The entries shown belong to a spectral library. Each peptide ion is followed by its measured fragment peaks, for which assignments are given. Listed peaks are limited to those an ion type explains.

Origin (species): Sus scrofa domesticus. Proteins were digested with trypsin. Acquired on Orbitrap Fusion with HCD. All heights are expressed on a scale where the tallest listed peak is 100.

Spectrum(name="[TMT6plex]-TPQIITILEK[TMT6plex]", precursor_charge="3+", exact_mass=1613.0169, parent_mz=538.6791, peaks=[
    (187.144, 13, "int(IT-CO)"),
    (197.128, 9, "int(IT-H2O)"),
    (215.139, 12, "int(IT)"),
    (226.118, 8, "int(PQ)"),
    (230.170, 43, "tag ion"),
    (331.217, 29, "b1"),
    (376.275, 70, "y1"),
    (487.307, 9, "y2-H2O"),
    (505.318, 67, "y2"),
    (528.333, 11, "a3"),
    (556.328, 100, "b3"),
    (618.401, 56, "y3"),
    (641.417, 23, "a4"),
    (669.412, 71, "b4"),
    (731.485, 13, "y4"),
    (782.495, 10, "b5"),
    (832.532, 19, "y5"),
    (865.532, 26, "b6-H2O"),
    (883.543, 12, "b6")
])
Confidence in the match: high

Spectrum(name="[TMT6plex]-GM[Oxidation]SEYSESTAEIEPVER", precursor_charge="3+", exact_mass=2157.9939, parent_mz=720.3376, peaks=[
    (102.055, 19, "E immonium"),
    (136.075, 48, "Y immonium"),
    (175.118, 36, "y1"),
    (199.071, 19, "int(SE-H2O)"),
    (217.081, 16, "int(SE)"),
    (230.169, 43, "tag ion"),
    (434.227, 11, "b2"),
    (483.256, 15, "y4-NH3"),
    (500.282, 100, "y4"),
    (521.259, 12, "b3"),
    (586.303, 18, "b4-CH4SO"),
    (611.314, 10, "y5-H2O"),
    (629.325, 42, "y5"),
    (650.301, 76, "b4"),
    (742.408, 45, "y6"),
    (749.366, 19, "b5-CH4SO"),
    (813.364, 55, "b5"),
    (836.398, 14, "b6-CH4SO"),
    (853.439, 10, "y7-H2O"),
    (871.451, 49, "y7"),
    (882.385, 15, "b6-H2O"),
    (900.396, 27, "b6"),
    (942.487, 47, "y8"),
    (965.439, 13, "b7-CH4SO"),
    (1029.438, 14, "b7"),
    (1130.566, 13, "y10")
])
Confidence in the match: high

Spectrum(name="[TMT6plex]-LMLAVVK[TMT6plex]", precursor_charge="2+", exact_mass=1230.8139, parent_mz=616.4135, peaks=[
    (230.170, 100, "tag ion"),
    (315.259, 14, "a1"),
    (343.254, 27, "b1"),
    (376.276, 96, "y1"),
    (474.295, 21, "b2"),
    (475.344, 21, "y2"),
    (574.413, 9, "y3"),
    (587.378, 14, "b3"),
    (645.450, 12, "y4"),
    (658.416, 19, "b4"),
    (757.484, 11, "b5")
])
Confidence in the match: high

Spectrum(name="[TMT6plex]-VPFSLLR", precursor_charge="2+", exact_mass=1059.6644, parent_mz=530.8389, peaks=[
    (120.081, 7, "F immonium"),
    (158.092, 9, "y1-NH3"),
    (175.119, 45, "y1"),
    (230.170, 100, "tag ion"),
    (271.176, 9, "y2-NH3"),
    (301.243, 38, "a1"),
    (329.238, 39, "b1"),
    (332.160, 13, "int(PFS)"),
    (445.244, 7, "int(PFSL)"),
    (573.359, 7, "b3"),
    (642.380, 9, "b4-H2O"),
    (660.390, 25, "b4"),
    (732.439, 60, "y6"),
    (773.474, 16, "b5")
])
Confidence in the match: high

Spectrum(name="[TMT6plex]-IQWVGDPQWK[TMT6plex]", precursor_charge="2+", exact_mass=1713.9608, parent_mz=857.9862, peaks=[
    (226.118, 8, "int(PQ)"),
    (230.170, 100, "tag ion"),
    (315.259, 17, "a1"),
    (343.254, 27, "b1"),
    (376.275, 55, "y1"),
    (471.313, 32, "b2"),
    (562.354, 17, "y2"),
    (629.397, 12, "a3"),
    (657.392, 18, "b3"),
    (756.458, 11, "b4"),
    (787.466, 76, "y4"),
    (928.507, 37, "b6"),
    (959.515, 8, "y6"),
    (1058.581, 6, "y7")
])
Confidence in the match: high